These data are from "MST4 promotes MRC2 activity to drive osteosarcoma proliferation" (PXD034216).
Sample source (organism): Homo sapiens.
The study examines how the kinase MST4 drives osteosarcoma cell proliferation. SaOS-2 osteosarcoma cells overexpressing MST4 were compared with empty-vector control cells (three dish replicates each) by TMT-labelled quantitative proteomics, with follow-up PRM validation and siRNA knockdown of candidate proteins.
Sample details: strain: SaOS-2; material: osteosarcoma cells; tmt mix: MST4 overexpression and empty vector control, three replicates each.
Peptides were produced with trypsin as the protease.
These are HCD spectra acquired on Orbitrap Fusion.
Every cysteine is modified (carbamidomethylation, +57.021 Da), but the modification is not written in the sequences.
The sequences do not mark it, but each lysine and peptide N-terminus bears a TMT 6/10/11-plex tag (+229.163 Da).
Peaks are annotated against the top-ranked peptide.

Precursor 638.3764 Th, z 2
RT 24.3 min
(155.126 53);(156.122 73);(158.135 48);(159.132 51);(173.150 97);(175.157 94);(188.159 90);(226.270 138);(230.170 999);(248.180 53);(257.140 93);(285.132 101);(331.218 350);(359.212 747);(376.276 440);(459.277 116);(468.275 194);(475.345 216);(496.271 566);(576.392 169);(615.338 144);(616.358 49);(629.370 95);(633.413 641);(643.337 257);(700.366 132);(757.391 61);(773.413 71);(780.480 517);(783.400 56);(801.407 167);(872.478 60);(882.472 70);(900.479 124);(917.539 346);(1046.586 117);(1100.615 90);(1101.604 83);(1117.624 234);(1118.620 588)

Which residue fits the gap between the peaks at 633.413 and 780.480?
The spacing of 147.067 matches phenylalanine (F), whose residue mass is 147.068.

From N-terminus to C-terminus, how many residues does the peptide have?
7 amino acid residues.

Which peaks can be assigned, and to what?
- whole tag, 230.170
- b_1, 359.212
- y_4, 633.413
- b_2, 496.271
- y_5, 780.480
- y_1, 376.276
- a_1, 331.218
- y_6, 917.539
- b_3, 643.337
- y_2, 475.345
- a_2, 468.275
- y_3, 576.392
- b_5, 801.407
- a_3, 615.338
- b_4, 700.366
- b_6, 900.479
- y_6^2+, 459.277
- int. HF, 285.132
- precursor-H2O^2+, 629.370
- int. HF-CO, 257.140
- a_5, 773.413
- b_6-H2O, 882.472
- a_6, 872.478
- b_5-H2O, 783.400

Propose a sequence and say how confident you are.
{"EHFGTVK": "99%"}

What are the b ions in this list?
b1, b2, b3, b4, b5 and b6.

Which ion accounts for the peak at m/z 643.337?
The m/z 643.337 peak is b_3, meaning the first 3 residues (EHF), charge 1+.